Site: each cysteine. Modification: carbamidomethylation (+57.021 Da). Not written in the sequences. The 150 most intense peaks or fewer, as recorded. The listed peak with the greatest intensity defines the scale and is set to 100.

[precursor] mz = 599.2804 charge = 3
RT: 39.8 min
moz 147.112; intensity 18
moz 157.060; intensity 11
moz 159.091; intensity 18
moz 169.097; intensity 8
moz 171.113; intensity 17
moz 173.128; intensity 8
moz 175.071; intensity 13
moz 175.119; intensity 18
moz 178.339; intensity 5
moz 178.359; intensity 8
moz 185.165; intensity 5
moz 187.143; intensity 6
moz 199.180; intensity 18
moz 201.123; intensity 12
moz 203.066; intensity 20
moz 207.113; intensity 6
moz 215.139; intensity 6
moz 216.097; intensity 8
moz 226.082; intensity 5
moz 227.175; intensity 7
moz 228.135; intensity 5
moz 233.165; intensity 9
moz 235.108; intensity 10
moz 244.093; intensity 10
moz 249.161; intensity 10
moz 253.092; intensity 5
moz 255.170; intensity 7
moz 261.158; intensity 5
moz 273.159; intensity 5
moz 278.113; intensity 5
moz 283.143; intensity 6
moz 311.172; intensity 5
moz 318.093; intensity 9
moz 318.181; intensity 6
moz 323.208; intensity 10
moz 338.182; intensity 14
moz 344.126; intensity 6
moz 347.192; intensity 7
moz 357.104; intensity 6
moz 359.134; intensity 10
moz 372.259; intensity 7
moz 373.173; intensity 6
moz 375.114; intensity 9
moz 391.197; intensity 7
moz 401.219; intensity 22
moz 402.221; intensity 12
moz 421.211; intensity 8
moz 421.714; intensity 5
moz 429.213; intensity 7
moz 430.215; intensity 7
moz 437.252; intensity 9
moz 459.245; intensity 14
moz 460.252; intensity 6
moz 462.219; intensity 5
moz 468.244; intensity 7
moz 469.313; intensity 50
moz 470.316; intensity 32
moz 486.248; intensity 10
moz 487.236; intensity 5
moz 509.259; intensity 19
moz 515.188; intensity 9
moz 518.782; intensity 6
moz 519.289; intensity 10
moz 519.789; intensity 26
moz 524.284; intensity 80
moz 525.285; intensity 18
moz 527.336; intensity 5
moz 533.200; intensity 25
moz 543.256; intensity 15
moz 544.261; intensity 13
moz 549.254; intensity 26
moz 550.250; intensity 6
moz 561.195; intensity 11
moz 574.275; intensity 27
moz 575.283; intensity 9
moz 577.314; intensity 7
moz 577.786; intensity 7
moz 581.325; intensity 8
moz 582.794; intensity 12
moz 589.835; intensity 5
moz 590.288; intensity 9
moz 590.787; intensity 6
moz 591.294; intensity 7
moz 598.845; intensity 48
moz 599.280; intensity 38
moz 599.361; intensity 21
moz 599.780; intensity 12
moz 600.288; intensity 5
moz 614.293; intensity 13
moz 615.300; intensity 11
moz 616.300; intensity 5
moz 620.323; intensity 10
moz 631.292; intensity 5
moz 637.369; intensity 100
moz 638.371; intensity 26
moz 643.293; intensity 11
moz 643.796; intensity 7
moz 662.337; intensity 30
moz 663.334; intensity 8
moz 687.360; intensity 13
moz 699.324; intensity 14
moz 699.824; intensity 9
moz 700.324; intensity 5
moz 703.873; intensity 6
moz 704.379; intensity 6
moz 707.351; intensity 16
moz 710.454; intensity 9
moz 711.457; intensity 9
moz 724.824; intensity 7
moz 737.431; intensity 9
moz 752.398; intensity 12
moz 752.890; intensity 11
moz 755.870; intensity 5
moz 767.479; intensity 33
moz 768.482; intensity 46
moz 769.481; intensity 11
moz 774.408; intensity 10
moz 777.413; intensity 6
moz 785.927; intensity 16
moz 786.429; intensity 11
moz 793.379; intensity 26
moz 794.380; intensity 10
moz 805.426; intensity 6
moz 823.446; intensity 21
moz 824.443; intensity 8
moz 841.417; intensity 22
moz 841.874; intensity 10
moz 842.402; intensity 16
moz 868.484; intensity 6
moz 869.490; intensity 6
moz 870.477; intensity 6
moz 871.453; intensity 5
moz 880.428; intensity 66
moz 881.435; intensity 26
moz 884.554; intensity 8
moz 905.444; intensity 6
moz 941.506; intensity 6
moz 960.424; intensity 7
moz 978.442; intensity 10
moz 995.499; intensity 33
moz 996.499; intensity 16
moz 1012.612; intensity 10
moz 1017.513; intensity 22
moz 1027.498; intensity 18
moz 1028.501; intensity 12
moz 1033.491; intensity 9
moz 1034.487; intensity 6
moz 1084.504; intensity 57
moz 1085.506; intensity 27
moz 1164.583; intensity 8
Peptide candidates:
  LSFYHDAGSMIDFHR (0.90)
Chemical formula: C81H114N22O23S
Monoisotopic mass: 1794.8148 Da
Error: +2.5 ppm
Explained intensity: 11%
Bond coverage: 10 of 14
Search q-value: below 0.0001
Precursor neutral mass: 1794.819 Da
Assigned peaks: 599.280: prec^3, 574.275: y4, 175.119: y1, 459.245: y3, 687.360: y5, 201.123: b2, 643.293: y11^2, 841.874: y14^2, 978.442: b9, 1033.491: y9, 575.283: y4 iso1, 173.128: a2, 643.796: y11^2 iso1, 960.424: b9-18, 724.824: y12^2, 460.252: y3 iso1, 373.173: b6-18^2, 1034.487: y9 iso1
Another precursor seems to contribute: IGFSMISDAEK/2 at m/z 599.30, with 147.112: y1, 171.113: b2, 318.181: b3, 347.192: y3, 462.219: y4, 549.254: y5, 662.337: y6, 793.379: y7, 1084.504: y10

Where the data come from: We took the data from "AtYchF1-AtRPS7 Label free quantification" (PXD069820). Source organism: Arabidopsis thaliana. Sample conditions: material: whole seedlings; time: 11 days old. Digestion of the proteins employed trypsin. Instrument: Orbitrap Fusion Lumos; fragmentation: HCD.